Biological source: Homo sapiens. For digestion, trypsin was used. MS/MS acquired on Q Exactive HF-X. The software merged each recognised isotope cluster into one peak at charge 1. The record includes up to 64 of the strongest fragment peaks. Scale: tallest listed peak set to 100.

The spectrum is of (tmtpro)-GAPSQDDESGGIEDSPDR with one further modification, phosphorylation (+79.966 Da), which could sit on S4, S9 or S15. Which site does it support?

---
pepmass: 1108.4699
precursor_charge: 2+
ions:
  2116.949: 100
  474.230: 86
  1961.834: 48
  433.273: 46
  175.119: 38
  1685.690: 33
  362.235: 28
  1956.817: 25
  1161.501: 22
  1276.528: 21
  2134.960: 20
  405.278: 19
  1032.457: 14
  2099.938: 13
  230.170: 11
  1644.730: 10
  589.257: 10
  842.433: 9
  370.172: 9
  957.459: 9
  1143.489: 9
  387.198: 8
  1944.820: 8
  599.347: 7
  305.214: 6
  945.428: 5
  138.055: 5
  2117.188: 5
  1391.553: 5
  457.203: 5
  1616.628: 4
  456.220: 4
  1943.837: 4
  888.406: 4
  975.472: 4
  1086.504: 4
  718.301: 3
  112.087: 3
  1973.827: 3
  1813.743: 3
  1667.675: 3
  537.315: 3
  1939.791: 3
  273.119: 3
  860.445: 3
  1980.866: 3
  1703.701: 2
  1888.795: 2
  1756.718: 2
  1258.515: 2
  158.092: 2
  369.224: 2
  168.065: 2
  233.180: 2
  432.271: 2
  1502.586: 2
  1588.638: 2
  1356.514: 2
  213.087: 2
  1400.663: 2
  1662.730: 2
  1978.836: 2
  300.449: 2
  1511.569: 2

The modified residue is S4: (tmtpro)-GAPS(ph)QDDESGGIEDSPDR. Ion(s) y10 at 1032.457, y11 at 1161.501 and y12 at 1276.528: match for S4, no match for S9. y4 at 474.230, y11 at 1161.501 and y12 at 1276.528 can be explained by S4 but not by S15.

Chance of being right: 99%
Ion assignments: y1 +R at 175.119 | y3 +PD at 387.198 | y4 +S at 474.230 | y5 +D at 589.257 | y6 +E at 718.301 | y8 +GI at 888.406 | y9 +G at 945.428 | y10 +S at 1032.457 | y11 +E at 1161.501 | y12 +D at 1276.528 | y13 +D at 1391.553 | b1 +(tmtpro)-G at 362.235 | b2 +A at 433.273 | y1-NH3 at 158.092 | y2-NH3 at 273.119 | y3-NH3 at 370.172 | y4-H2O at 456.220 | y4-NH3 at 457.203 | y11-H2O at 1143.489 | y12-H2O at 1258.515 | y14-NH3 at 1502.586 | y15-H3PO4 at 1588.638 | y16-H3PO4 at 1685.690 | y17-H3PO4 at 1756.718 | b4-H3PO4 at 599.347 | b6-H3PO4 at 842.433 | b7-H3PO4 at 957.459 | b8-H3PO4 at 1086.504 | b12-H3PO4 at 1400.663 | b14-H3PO4 at 1644.730 | b17-H3PO4 at 1943.837 | a2 at 405.278 | int(PD) at 213.087 | imm(R-NH3) at 112.087 | cleaved tag at 305.214